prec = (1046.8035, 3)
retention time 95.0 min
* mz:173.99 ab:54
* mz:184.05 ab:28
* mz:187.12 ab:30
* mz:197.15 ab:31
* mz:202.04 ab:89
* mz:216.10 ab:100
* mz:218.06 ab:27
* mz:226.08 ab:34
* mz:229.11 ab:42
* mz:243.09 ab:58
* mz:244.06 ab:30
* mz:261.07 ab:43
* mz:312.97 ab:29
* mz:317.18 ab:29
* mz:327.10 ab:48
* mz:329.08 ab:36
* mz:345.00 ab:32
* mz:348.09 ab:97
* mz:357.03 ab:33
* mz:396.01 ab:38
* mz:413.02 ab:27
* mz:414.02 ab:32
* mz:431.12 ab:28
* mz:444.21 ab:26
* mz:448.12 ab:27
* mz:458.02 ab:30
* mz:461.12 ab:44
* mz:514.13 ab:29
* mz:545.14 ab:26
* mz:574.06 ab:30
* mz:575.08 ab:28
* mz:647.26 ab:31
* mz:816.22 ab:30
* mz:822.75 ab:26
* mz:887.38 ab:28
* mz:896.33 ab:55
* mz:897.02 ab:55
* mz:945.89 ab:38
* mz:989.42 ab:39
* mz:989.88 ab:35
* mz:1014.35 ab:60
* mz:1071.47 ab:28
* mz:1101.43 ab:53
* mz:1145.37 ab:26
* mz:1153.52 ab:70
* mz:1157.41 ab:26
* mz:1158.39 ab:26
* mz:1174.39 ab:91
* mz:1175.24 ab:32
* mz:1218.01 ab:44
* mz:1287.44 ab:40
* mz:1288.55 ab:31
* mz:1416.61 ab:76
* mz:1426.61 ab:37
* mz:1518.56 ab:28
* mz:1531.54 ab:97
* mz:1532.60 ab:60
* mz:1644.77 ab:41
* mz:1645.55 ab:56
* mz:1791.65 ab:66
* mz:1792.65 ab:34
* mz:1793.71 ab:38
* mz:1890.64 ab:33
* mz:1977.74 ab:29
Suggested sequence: NSGDGC[Carbamidomethyl]LESQLSVFLDEIC[Carbamidomethyl]HETE[Carbamidomethyl]LSNK
Est. probability: 0.55
Runners-up: NSGDGC[Carbamidomethyl]LESQLSVFLDEIC[Carbamidomethyl]H[Carbamidomethyl]ETELSNK (0.25); NSGDGC[Carbamidomethyl]LESQLSVFLDEIC[Carbamidomethyl]HE[Carbamidomethyl]TELSNK (0.10)
Positional isomers that this scan does not fully resolve.
Neutral mass: 3137.389 Da
Annotation under the best match: {"173.99": "a(2)", "184.05": "b(2)-H2O", "202.04": "b(2)", "243.09": "y(2)-H2O", "261.07": "y(2)", "348.09": "y(3)", "357.03": "b(4)-NH3", "413.02": "b(5)-H2O", "414.02": "b(5)-NH3", "431.12": "b(5)", "444.21": "y(4)-NH3", "461.12": "y(4)", "574.06": "b(6)-NH3", "647.26": "y(5)", "816.22": "b(8)-NH3", "822.75": "y(13)²⁺", "887.38": "y(14)-H2O²⁺", "896.33": "y(14)²⁺", "945.89": "y(15)²⁺", "989.42": "y(16)²⁺", "1014.35": "y(8)", "1153.52": "y(19)²⁺", "1157.41": "y(9)-NH3", "1174.39": "y(9)", "1175.24": "y(9)+i", "1218.01": "y(20)²⁺", "1287.44": "y(10)", "1288.55": "y(10)+i", "1416.61": "y(11)", "1531.54": "y(12)", "1532.60": "y(12)+i", "1644.77": "y(13)", "1791.65": "y(14)", "1792.65": "y(14)+i", "1890.64": "y(15)", "1977.74": "y(16)"}

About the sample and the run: Peptides were produced with trypsin as the protease. Acquired with HCD fragmentation. Fragment masses are of low resolution, good to about 0.5 m/z.